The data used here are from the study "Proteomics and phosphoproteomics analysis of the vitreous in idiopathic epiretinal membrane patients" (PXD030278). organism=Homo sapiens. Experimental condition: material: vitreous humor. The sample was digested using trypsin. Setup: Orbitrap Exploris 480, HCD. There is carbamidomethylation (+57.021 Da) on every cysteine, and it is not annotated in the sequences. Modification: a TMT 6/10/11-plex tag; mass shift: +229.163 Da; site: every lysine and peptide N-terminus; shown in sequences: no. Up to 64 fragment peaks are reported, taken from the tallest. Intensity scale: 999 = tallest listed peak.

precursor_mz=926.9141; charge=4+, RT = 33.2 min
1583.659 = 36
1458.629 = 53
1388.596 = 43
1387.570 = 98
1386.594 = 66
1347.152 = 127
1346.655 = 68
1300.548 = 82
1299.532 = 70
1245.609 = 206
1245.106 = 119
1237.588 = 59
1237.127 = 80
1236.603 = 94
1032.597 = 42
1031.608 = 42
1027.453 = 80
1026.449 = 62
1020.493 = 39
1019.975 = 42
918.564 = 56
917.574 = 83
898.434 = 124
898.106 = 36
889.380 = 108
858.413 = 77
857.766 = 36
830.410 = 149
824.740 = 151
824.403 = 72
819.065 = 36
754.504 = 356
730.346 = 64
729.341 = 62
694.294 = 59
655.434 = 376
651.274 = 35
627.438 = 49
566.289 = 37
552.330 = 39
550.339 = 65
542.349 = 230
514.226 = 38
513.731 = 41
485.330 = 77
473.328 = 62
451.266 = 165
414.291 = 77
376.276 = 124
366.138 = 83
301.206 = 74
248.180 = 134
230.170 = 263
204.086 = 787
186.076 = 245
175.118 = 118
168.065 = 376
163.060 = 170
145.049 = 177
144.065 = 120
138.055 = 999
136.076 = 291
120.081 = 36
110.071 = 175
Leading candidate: no reliable match